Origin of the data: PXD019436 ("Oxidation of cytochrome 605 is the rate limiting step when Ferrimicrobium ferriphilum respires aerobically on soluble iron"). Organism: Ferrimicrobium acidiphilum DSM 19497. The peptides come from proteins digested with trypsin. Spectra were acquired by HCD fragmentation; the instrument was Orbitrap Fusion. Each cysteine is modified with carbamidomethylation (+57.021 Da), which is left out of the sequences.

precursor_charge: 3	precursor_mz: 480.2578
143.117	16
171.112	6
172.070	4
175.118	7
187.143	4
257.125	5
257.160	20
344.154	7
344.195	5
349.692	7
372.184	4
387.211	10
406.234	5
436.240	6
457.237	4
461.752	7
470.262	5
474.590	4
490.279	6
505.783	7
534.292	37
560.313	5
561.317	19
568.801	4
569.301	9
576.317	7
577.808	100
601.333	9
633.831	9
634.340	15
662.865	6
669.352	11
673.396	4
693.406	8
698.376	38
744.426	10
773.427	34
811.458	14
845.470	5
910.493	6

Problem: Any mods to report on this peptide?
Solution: No, none.

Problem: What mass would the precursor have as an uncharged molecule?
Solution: 1437.752 Da = 3 × (m/z − 1.00728).

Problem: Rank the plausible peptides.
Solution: GGGLSGAQIHAMALR [near certain, 99%]

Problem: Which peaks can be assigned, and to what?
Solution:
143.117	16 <int(GL-28)>
171.112	6 <int(GL)>
172.070	4 <b(3)>
175.118	7 <y(1)>
187.143	4 <?>
257.125	5 <int(GAQ)>
257.160	20 <?>
344.154	7 <int(SGAQ)>
344.195	5 <a(5)>
349.692	7 <y(6)(2+)>
372.184	4 <b(5)>
387.211	10 <?>
406.234	5 <y(7)(2+)>
436.240	6 <?>
457.237	4 <?>
461.752	7 <y(8)-17(2+)>
470.262	5 <y(8)(2+)>
474.590	4 <?>
490.279	6 <y(4)>
505.783	7 <y(9)(2+)>
534.292	37 <y(10)(2+)>
560.313	5 <?>
561.317	19 <y(5)>
568.801	4 <y(11)-18(2+)>
569.301	9 <?>
576.317	7 <?>
577.808	100 <y(11)(2+)>
601.333	9 <?>
633.831	9 <?>
634.340	15 <?>
662.865	6 <y(13)(2+)>
669.352	11 <?>
673.396	4 <?>
693.406	8 <?>
698.376	38 <y(6)>
744.426	10 <?>
773.427	34 <?>
811.458	14 <y(7)>
845.470	5 <?>
910.493	6 <?>